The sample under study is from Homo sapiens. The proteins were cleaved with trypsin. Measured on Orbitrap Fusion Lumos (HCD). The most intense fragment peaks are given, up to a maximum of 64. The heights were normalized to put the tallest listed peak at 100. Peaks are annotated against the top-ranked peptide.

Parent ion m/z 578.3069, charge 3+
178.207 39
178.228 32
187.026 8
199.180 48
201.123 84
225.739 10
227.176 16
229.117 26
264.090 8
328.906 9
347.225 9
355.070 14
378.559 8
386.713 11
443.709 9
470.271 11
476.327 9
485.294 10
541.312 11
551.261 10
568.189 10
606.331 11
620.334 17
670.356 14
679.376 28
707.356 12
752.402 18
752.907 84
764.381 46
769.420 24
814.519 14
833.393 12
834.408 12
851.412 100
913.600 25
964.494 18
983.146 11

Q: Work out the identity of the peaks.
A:
201.123,a2
229.117,b2
347.225,y3
470.271,int(K[GG]QV)
541.312,int(AK[GG]QV)
620.334,y6
670.356,b5
707.356,y7
752.402,b6-17
752.907,y14^2
764.381,y8
769.420,b6
833.393,y9-18
851.412,y9
964.494,y10

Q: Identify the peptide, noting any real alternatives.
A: DLAK[GG]QVLSGSGESVTK, 99%

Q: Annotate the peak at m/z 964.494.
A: Peak at m/z 964.494, assigned y10: the last 10 residues (LSGSGESVTK), charge 1+.

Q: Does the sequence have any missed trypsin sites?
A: No missed sites.

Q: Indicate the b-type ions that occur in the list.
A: b2, b5 and b6.

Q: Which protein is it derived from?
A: Transcription termination factor 2 (TTF2, Q9UNY4), residues 1135 to 1150.